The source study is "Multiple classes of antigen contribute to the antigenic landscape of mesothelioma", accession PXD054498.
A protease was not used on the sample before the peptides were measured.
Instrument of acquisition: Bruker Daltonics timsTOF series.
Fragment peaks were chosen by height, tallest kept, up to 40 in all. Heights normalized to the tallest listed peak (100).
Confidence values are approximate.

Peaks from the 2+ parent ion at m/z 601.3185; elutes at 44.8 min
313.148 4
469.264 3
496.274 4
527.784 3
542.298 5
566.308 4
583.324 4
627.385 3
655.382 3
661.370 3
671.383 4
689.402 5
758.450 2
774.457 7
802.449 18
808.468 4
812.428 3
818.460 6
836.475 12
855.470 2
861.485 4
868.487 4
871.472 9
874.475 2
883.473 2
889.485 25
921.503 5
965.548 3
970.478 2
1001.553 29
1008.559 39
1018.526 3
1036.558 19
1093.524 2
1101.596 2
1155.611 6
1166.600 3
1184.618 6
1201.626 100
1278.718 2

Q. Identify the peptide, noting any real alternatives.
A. AEGKRLFSFF
Est. probability: 99%

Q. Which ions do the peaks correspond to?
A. 313.148 (y2), 542.298 (b5), 627.385 (a6), 655.382 (b6), 774.457 (a7), 802.449 (b7), 861.485 (a8), 871.472 (b8-H2O), 889.485 (b8), 1001.553 (y8), 1008.559 (a9), 1018.526 (b9-H2O), 1036.558 (b9), 1201.626 (p)

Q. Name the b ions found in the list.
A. b5, b6, b7, b8 and b9.

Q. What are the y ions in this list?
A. y2 and y8.

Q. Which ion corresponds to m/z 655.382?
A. Peak at m/z 655.382, assigned b6: the first 6 residues (AEGKRL), charge 1+.

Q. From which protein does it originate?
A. BICD family-like cargo adapter 1 (BICDL1, Q6ZP65), residues 561 to 570.